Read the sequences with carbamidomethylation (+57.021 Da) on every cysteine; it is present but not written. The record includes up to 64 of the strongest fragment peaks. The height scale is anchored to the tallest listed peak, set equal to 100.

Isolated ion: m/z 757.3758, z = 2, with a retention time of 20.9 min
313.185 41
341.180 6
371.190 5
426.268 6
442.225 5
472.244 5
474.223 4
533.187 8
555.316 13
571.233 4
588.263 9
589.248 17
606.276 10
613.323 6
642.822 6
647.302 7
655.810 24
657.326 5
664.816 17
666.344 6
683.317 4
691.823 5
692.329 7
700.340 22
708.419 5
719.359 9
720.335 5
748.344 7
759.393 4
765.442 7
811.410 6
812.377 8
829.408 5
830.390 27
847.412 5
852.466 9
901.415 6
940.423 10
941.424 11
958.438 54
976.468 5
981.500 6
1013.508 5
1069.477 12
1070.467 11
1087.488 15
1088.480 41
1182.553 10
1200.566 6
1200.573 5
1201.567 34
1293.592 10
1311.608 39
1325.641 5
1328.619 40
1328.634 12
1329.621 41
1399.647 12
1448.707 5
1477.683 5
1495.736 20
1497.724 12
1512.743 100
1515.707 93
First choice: unknown

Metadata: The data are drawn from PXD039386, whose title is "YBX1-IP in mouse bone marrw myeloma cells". The material is from Mus musculus. Experimental condition: material: bone marrow myeloma cells; treatment: immunoprecipitation with anti-YBX1 antibody; extract: YBX1 immunoprecipitate, in-gel trypsin digest. Digestion: trypsin. The peptide ions were fragmented by CID; the mass spectrometer was Q Exactive HF.